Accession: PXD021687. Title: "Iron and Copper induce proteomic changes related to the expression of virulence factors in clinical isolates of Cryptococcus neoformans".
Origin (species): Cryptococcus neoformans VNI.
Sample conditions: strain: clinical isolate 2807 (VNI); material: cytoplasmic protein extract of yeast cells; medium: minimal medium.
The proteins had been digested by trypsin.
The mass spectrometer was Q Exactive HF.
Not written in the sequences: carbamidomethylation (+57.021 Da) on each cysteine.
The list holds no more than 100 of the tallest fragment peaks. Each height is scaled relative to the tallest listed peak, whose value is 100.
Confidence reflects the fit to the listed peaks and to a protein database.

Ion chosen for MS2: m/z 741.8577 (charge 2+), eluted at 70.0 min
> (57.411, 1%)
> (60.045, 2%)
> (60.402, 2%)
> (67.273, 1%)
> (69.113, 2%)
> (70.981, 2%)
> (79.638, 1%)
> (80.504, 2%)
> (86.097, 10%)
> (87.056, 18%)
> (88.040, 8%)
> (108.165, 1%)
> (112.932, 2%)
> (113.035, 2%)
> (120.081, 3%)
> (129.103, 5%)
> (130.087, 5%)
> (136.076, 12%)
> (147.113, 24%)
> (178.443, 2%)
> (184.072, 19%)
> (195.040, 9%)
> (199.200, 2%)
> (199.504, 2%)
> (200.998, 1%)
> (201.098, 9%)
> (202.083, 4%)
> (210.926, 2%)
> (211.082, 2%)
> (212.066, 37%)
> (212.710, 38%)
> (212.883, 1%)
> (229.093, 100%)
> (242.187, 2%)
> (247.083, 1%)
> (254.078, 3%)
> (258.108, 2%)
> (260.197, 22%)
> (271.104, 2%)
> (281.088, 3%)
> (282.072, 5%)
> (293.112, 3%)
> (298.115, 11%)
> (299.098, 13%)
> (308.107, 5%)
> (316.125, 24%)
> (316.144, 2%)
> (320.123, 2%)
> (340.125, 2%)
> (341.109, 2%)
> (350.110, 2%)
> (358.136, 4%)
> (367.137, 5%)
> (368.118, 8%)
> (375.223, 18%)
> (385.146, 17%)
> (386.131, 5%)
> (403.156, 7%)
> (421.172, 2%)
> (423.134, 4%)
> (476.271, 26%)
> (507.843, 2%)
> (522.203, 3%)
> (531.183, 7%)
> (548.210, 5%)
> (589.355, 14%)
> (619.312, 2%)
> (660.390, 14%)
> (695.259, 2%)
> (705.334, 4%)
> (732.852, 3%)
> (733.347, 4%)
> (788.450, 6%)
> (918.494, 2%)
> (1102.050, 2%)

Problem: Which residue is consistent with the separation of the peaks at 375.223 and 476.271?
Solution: Observed 101.048, residue mass 101.048, matched to threonine (T).

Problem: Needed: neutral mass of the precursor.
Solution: Mass (neutral) 1481.701 Da, computed as (m/z − 1.00728) × 2.

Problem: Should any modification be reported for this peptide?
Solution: No reportable modification.

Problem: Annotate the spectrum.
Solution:
* 147.113 = y1
* 260.197 = y2
* 375.223 = y3
* 476.271 = y4
* 589.355 = y5
* 660.390 = y6
* 788.450 = y7
* 229.093 = b2
* 316.125 = b3
* 403.156 = b4
* 695.259 = b6
* 129.103 = y1-H2O
* 130.087 = y1-NH3
* 242.187 = y2-H2O
* 211.082 = b2-H2O
* 212.066 = b2-NH3
* 298.115 = b3-H2O
* 299.098 = b3-NH3
* 385.146 = b4-H2O
* 386.131 = b4-NH3
* 548.210 = b5-H2O
* 87.056 = a1
* 201.098 = a2
* 732.852 = precursor-H2O^2
* 733.347 = precursor-NH3^2
* 184.072 = internal NS-H2O
* 202.083 = internal NS
* 258.108 = internal EQ
* 293.112 = internal YE
* 421.172 = internal YEQ
* 60.045 = imm. S
* 86.097 = imm. L/I
* 88.040 = imm. D
* 136.076 = imm. Y

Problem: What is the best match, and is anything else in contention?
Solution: NNSSYEQALTDLK - 99%

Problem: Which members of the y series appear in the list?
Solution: y1, y2, y3, y4, y5, y6 and y7.

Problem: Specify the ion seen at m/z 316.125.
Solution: m/z 316.125 is assigned as b3, that is, the first 3 residues (NNS), charge 1+.

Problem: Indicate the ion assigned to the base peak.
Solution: m/z 229.093, ion b2, the first 2 residues (NN), charge 1+.